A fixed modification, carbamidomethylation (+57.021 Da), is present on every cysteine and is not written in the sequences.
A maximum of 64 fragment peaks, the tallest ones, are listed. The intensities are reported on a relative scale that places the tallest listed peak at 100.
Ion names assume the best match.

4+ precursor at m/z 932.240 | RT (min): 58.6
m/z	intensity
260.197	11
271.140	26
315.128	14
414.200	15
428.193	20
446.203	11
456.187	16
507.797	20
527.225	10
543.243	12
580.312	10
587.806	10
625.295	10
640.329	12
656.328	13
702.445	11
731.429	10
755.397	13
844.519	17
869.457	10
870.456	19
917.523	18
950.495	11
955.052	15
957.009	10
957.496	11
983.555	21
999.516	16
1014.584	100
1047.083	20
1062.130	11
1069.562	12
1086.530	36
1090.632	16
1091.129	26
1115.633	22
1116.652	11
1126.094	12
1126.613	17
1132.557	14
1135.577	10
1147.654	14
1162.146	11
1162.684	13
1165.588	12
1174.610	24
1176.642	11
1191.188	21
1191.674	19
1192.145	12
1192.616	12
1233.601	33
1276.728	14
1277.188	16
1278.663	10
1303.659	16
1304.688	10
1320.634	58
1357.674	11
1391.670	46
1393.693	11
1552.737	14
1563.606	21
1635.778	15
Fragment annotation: -
Sequence: no confident match

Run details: Peptides were generated by digestion with trypsin. How were the spectra acquired? On Q Exactive HF, using HCD.